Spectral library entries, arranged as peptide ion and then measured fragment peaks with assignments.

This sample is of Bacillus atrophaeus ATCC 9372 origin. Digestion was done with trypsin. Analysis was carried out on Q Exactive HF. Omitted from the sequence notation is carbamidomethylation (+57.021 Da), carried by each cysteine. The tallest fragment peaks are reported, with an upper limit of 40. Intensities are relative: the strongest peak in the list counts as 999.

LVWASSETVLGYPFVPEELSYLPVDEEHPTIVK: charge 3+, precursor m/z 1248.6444
344.196	161	PFV internal
356.144	172	PEE internal
399.239	113	b3+
469.227	132	PEEL internal
470.280	115	b4+
536.289	93	?
557.373	186	y5+
564.280	131	?
632.333	89	y11++
649.374	67	?
677.364	94	?
694.430	89	y6+
701.312	81	?
707.298	68	PVDEEH internal
719.325	79	PEELSY internal
832.409	107	?
856.418	171	b8-H2O+
874.432	123	b8+
937.476	80	?
952.506	118	y8+
955.488	172	b9-H2O+
973.500	83	b9+
983.518	211	?
1048.033	212	y18++
1067.531	83	y9+
1068.553	83	?
1096.609	69	?
1097.576	65	y19++
1117.555	67	?
1143.599	66	b11+
1175.589	90	?
1219.629	177	y21++
1263.656	999	y11+
1376.741	264	y12+
1386.719	71	?
1539.785	142	y13+
1626.836	175	y14+
1739.919	81	y15+
2095.022	667	?
2438.216	63	y21+
Conf.: 99%